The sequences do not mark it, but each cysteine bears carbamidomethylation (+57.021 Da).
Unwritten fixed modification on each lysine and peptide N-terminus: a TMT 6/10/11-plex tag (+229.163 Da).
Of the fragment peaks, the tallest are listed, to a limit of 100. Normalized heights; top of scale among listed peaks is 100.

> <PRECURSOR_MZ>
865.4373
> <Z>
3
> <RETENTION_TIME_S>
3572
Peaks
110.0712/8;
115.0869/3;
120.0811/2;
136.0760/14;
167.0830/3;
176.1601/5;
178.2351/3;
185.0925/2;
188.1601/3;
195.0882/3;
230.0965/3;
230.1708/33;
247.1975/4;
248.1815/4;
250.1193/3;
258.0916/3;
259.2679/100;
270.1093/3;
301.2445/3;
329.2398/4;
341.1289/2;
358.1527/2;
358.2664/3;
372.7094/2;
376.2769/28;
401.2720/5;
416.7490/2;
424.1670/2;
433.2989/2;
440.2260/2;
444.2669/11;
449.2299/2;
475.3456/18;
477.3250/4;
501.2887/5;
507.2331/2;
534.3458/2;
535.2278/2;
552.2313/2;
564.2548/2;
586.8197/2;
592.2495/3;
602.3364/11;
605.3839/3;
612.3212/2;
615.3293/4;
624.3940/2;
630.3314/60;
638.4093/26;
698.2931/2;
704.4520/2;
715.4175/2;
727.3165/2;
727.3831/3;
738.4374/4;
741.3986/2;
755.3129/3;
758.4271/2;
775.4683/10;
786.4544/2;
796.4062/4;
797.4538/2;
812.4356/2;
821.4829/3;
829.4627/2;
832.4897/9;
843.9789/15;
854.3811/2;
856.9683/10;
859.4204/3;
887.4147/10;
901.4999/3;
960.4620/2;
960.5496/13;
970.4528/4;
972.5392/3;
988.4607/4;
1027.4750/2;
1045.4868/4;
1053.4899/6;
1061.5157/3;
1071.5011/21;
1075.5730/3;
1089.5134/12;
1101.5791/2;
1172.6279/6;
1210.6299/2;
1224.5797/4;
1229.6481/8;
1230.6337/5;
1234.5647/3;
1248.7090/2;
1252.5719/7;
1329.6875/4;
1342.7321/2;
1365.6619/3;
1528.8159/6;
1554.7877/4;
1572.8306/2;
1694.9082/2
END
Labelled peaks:
  376.28 y1
  475.35 y2
  638.41 y3
  775.47 y4
  832.49 y5
  416.75 y5^2
  960.55 y7
  1075.57 y8
  1172.63 y9
  586.82 y9^2
  1229.65 y10
  615.33 y10^2
  1342.73 y11
  329.24 b1
  444.27 b2
  501.29 b3
  630.33 b4
  727.38 b5
  887.41 b6
  988.46 b7
  1089.51 b8
  1252.57 b9
  1365.66 b10
  358.27 y1-H2O
  612.32 b4-H2O
  970.45 b7-H2O
  1071.50 b8-H2O
  1234.56 b9-H2O
  301.24 a1
  602.34 a4
  859.42 a6
  960.46 a7
  1061.52 a8
  1224.58 a9
  195.09 int(GH)
  230.10 int(PC-CO)
  258.09 int(PC)
  270.11 int(GPD)
  358.15 int(GHY)
  535.23 int(PDGAGH)
  110.07 H immonium
  136.08 Y immonium
  230.17 whole tag
Possible identities:
#1 VDGEPCTTYIGPDGAGHYVK | 0.99
Modified residues: only the fixed ones; Elemental formula: C109[13C]8H178N26[15N]2O36S; Calculated monoisotopic mass: 2593.2888 Da; Error: +0.5 ppm; Share of listed intensity explained: 58%; Bond coverage: 18 of 19; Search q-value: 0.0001; Protein's organism: Bacillus subtilis

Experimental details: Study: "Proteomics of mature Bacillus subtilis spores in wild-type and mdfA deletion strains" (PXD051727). The sample was obtained from Bacillus subtilis PY79. The sample: strain: PY79; material: mature spores; extract: high pH reversed-phase peptide fraction; fraction: 3. Digestion: trypsin. Spectra were acquired on Orbitrap Fusion.